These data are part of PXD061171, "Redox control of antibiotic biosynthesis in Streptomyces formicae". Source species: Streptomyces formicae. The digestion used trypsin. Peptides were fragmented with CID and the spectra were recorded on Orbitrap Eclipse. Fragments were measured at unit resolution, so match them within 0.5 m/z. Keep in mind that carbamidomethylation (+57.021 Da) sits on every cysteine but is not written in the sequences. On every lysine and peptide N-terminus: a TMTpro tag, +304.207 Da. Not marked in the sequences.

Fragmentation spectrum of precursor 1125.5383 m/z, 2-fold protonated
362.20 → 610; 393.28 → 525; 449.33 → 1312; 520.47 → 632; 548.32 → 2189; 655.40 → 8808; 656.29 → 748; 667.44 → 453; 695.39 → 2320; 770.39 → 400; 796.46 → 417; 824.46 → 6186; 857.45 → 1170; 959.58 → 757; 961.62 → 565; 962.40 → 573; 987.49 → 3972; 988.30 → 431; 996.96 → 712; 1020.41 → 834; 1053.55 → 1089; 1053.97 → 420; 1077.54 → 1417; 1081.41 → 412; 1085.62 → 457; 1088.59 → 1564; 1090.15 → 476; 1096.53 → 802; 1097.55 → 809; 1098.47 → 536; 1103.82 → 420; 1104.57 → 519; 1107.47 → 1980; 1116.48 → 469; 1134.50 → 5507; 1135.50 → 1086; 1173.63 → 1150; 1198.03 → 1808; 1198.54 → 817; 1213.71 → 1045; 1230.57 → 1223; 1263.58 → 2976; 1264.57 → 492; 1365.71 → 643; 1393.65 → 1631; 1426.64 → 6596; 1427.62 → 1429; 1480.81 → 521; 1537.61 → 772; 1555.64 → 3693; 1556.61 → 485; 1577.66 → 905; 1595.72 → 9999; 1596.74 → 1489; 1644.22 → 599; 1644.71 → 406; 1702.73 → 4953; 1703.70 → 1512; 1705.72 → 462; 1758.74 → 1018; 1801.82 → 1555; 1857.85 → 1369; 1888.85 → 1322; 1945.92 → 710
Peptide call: GSVFEYEGGYSDYVFAR
Match probability: 99%
Other possibilities: none close
Precursor mass error: +0.8 ppm; Intensity explained: 84%; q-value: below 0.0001; Protein's organism: Streptomyces formicae; Measured neutral mass: 2249.062 Da; Order taken from the database: F15-R17
Peak labels:
1595.72 b12
655.40 y5
1426.64 y12
824.46 b5
1134.50 y10
1702.73 y14
987.49 b6
1555.64 y13
1263.58 y11
695.39 b4
548.32 b3
1393.65 b10
1088.59 a7
1801.82 y15
1703.70 y14 iso1
1596.74 b12 iso1
1427.62 y12 iso1
1077.54 y9
1857.85 b14
1888.85 y16
449.33 b2
1230.57 b9
857.45 y7
1173.63 b8
1135.50 y10 iso1
1758.74 b13
1577.66 b12-H2O
1020.41 y8
1537.61 y13-H2O
959.58 a6
656.29 y5 iso1
1365.71 a10
520.47 a3
362.20 b1
393.28 y3
1480.81 b11
1264.57 y11 iso1
1556.61 y13 iso1
667.44 a4
988.30 b6 iso1
796.46 a5
770.39 y6